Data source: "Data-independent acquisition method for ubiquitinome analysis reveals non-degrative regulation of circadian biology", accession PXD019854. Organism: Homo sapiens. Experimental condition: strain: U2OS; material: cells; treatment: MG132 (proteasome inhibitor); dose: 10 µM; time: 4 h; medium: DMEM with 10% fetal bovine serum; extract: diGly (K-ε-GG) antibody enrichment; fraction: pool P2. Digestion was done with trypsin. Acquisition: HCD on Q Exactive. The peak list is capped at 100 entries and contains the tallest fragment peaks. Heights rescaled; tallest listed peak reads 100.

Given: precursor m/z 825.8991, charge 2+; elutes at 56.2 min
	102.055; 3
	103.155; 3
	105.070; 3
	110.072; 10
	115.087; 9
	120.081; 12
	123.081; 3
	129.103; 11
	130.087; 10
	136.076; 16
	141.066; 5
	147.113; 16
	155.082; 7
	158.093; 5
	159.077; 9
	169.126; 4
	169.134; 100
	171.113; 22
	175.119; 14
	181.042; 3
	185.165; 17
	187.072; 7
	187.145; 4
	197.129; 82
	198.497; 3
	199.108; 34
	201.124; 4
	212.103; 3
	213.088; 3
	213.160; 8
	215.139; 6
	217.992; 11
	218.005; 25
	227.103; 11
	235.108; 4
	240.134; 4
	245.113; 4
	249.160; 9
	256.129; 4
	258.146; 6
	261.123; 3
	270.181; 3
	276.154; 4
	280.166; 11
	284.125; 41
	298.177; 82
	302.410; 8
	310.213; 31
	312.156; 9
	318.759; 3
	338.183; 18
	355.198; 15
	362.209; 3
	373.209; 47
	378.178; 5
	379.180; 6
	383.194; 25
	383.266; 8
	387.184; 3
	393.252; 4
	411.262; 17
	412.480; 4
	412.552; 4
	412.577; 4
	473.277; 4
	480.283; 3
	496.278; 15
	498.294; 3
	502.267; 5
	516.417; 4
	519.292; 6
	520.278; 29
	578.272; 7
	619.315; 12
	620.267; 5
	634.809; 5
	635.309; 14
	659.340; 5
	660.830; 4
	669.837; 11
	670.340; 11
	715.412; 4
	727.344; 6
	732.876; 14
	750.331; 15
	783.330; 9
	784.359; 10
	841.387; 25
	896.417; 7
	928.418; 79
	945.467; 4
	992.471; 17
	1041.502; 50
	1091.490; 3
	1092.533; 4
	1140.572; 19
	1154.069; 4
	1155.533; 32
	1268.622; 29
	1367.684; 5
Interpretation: ADPVLYK[+114.0429]DDFPEK
How sure: 0.90
Modified residues: a diglycine remnant of ubiquitin on K7
Elemental formula: C75H111N17O25
Theoretical neutral mass: 1649.7937 Da
Matched intensity: 35%
Bond coverage: 11 of 12
Species: Homo sapiens
Marked peaks: imm(E) 102.06, imm(F) 120.08, y1-H2O+ 129.10, y1-NH3+ 130.09, imm(Y) 136.08, y1+ 147.11, a2+ 159.08, b2+ 187.07, a3+ 256.13, y2-H2O+ 258.15, y2+ 276.15, b3+ 284.13, internal-PVL 310.21, internal-DPV 312.16, y3-H2O+ 355.20, y3+ 373.21, b4+ 383.19, internal-PVLY 473.28, b5+ 496.28, y4-H2O+ 502.27, internal-LYK[+114.0429] 519.29, y4+ 520.28, y8++ 578.27, internal-K[+114.0429]DDF 620.27, y9++ 634.81, y5+ 635.31, b6+ 659.34, internal-PVLYK[+114.0429] 715.41, y11++ 732.88, y6+ 750.33, y7+ 992.47, y8+ 1155.53, y9+ 1268.62, y10+ 1367.68